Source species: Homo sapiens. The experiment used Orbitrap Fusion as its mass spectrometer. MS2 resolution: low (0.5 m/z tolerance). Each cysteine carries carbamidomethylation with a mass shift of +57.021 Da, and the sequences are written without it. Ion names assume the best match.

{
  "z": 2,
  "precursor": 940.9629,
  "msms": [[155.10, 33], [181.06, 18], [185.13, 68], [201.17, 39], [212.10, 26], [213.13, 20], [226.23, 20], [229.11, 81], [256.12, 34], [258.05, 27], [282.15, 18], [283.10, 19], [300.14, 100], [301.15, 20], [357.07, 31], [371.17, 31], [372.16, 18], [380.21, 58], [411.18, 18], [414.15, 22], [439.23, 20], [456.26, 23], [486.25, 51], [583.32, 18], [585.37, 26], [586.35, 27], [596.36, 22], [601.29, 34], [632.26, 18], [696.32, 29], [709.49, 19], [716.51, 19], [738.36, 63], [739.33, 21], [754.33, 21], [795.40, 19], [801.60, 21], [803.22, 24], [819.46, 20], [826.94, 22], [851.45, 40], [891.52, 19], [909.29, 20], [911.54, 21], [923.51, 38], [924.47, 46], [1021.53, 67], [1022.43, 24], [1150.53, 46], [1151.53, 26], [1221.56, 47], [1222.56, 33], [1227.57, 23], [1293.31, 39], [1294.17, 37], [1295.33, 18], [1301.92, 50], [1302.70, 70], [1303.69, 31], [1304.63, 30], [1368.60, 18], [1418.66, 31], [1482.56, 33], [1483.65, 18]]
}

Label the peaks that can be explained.
155.10	y1
256.12	y2
486.25	y4
601.29	y5
738.36	y6
851.45	y7
1021.53	y9
1150.53	y10
1221.56	y11
1368.60	y12
1482.56	y13
826.94	y15^2
891.52	y16^2
229.11	b2
300.14	b3
583.32	y5-18
212.10	b2-17
282.15	b3-18
283.10	b3-17
201.17	a2
371.17	a4
632.26	a6
739.33	y6 13C
1022.43	y9 13C
1151.53	y10 13C
1222.56	y11 13C
1483.65	y13 13C

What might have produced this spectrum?
VEAVNM(+15.99)AEGIIHDTETK(+8.01) (secure, 99%)